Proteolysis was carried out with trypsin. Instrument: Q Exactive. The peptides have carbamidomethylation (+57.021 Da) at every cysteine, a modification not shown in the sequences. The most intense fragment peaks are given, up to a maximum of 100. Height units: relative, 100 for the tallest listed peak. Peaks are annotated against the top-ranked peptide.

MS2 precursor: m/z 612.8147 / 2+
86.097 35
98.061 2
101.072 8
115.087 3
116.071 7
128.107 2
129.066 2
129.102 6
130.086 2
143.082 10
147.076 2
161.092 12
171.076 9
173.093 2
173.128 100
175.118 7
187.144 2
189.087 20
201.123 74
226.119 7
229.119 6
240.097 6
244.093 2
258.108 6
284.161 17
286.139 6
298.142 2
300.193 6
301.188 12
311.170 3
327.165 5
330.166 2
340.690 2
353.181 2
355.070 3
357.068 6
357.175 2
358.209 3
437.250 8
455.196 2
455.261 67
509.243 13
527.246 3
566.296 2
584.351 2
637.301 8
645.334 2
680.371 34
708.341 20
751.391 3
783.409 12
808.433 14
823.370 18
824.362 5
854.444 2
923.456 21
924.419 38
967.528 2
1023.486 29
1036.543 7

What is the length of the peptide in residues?
Peptide length = 13 residues.

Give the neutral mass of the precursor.
Computed: 1223.615 Da. Method: (m/z − 1.00728) × 2.

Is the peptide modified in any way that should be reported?
Negative.

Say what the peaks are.
y3 +PGK (301.188), y4 +G (358.209), y5 +P (455.261), y7 +PQ (680.371), y7++ (340.690), y9 +GA (808.433), y10 +D (923.456), y11 +L (1036.543), b2 +ST (189.087), y1-H2O (129.102), y1-NH3 (130.086), y6-NH3 (566.296), b2-H2O (171.076), b3-H2O (284.161), b6-H2O (527.246), a2 (161.092), internal-GAP (226.119), internal-DGA (244.093), internal-LDG (286.139), internal-TLD (330.166), internal-LDGA (357.175), immonium L/I (86.097), immonium Q (101.072)

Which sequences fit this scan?
STLDGAPQPGPGK
Estimated probability: 0.99

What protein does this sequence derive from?
Alpha-2-macroglobulin (MXAN_2974, Q1D840), residues 830 to 842.